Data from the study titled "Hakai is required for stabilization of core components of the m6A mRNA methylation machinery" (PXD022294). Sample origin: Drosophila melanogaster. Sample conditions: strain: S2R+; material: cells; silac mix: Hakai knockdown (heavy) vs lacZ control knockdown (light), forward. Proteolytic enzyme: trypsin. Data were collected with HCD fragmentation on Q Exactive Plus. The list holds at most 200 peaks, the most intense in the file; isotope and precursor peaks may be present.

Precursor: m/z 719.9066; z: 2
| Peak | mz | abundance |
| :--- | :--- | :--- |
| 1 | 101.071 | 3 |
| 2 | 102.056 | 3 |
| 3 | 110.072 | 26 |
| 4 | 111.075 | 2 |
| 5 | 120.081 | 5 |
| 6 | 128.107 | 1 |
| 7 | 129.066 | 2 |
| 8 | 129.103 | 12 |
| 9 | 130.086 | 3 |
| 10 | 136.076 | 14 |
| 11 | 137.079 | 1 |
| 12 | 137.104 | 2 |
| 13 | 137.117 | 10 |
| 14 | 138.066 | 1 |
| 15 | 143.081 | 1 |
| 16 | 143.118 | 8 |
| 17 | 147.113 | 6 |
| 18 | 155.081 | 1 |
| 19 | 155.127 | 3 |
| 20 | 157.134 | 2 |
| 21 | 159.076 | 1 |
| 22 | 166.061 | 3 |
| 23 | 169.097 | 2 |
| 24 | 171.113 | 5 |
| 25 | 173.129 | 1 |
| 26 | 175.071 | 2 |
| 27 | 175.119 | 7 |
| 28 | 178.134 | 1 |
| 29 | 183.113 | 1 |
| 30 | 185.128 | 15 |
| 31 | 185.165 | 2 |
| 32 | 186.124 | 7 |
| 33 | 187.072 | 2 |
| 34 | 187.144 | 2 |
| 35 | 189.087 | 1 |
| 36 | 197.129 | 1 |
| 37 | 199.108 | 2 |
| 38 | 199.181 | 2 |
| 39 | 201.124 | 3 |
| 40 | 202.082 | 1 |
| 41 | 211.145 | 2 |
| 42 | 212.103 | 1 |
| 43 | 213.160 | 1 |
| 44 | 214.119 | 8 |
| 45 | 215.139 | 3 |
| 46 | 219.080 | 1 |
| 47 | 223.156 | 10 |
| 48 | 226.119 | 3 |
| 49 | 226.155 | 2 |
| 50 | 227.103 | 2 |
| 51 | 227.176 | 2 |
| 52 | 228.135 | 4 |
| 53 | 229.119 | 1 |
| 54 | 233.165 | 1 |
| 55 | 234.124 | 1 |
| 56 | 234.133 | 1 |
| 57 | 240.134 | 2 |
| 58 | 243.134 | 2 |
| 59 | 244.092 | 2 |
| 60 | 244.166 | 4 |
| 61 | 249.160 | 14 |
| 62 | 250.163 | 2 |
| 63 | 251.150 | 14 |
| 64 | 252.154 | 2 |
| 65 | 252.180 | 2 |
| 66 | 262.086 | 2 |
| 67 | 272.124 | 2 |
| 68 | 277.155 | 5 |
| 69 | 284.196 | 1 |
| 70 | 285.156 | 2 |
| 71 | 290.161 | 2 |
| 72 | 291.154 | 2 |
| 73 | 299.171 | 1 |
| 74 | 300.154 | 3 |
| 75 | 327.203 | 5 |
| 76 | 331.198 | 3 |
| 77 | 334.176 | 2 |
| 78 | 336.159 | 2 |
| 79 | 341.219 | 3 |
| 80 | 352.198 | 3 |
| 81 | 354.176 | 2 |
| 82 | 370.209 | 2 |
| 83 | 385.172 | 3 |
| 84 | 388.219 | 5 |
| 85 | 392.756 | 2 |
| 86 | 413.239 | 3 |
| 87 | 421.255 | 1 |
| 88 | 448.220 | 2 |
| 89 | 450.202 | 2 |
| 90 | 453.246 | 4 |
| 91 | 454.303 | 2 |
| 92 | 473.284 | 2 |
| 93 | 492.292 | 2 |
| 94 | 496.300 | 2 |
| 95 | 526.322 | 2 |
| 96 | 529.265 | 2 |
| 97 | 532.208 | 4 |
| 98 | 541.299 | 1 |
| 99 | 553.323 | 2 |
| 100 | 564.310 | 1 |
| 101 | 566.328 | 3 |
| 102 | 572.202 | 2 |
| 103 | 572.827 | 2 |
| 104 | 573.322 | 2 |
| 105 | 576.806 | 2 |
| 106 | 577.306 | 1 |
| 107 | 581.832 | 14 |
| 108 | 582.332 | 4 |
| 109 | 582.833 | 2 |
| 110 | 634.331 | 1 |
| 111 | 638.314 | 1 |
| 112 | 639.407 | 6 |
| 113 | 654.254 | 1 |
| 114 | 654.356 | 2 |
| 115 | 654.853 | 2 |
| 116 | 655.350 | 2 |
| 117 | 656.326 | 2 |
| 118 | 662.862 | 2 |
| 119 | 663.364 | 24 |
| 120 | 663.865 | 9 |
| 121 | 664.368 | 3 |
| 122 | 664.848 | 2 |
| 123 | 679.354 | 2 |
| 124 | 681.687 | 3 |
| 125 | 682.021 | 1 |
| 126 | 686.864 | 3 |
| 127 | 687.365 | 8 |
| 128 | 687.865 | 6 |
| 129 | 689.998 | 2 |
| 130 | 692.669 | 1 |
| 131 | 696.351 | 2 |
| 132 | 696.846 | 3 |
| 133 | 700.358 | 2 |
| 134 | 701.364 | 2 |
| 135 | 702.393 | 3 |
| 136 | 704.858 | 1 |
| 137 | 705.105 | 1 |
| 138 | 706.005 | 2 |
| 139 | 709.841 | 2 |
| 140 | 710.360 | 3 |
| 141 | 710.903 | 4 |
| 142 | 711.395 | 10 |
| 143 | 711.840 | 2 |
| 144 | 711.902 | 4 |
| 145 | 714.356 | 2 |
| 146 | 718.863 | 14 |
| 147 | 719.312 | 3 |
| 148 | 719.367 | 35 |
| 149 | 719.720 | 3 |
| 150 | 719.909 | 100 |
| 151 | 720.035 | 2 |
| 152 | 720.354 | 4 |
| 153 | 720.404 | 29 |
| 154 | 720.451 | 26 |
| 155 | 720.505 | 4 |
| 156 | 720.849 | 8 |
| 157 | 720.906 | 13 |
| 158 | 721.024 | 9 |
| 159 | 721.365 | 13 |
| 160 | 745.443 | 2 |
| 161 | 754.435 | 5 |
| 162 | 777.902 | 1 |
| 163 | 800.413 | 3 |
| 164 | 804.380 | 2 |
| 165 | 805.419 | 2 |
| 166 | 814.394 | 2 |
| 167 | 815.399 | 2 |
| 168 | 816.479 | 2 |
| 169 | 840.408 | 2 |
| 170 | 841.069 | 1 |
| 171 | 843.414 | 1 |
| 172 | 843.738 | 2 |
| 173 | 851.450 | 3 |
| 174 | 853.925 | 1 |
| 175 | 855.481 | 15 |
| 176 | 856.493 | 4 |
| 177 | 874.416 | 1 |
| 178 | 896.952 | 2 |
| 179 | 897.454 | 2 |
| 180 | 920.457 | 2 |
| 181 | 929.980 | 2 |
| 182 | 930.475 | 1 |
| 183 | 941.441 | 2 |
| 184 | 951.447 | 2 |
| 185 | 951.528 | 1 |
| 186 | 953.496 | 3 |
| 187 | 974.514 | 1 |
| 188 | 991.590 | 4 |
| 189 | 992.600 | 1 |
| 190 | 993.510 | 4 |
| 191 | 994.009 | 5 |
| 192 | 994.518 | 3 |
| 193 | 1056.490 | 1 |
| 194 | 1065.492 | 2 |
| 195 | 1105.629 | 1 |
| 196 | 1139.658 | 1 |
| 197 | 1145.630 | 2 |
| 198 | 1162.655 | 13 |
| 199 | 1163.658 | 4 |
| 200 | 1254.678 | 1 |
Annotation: [(136.076, "immonium Y"), (137.079, "immonium Y 13C"), (185.128, "y1"), (249.160, "a2"), (250.163, "a2 13C"), (277.155, "b2"), (300.154, "y2"), (334.176, "b3"), (413.239, "y3"), (448.220, "b4"), (496.300, "y8++"), (526.322, "y4"), (553.323, "y9++"), (572.827, "y10-H2O++"), (573.322, "y10-NH3++"), (581.832, "y10++"), (582.332, "y10++ 13C"), (582.833, "y10++ 13C2"), (639.407, "y5"), (654.356, "y11-H2O++"), (654.853, "y11-H2O++ 13C"), (655.350, "y11-H2O++ 13C2"), (663.364, "y11++"), (663.865, "y11++ 13C"), (664.368, "y11++ 13C2"), (710.903, "precursor-H2O++"), (711.395, "precursor-NH3++"), (711.902, "precursor-NH3++ 13C"), (719.909, "precursor++"), (720.404, "precursor++ 13C"), (754.435, "y6"), (855.481, "y7"), (991.590, "y8"), (992.600, "y8 13C"), (1105.629, "y9"), (1139.658, "b10"), (1145.630, "y10-NH3"), (1162.655, "y10"), (1163.658, "y10 13C"), (1254.678, "b11")]
Top candidate: IYGNK[+8.0142]TDLLIDR[+10.0083]
Confidence: near certain
PTMs: a heavy SILAC label on K5 and a heavy SILAC label on R12; Theoretical neutral mass: 1437.7946 Da; Matched intensity: 38%; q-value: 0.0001; Protein: Ethanolamine kinase (eas, P54352); Taxon: Drosophila melanogaster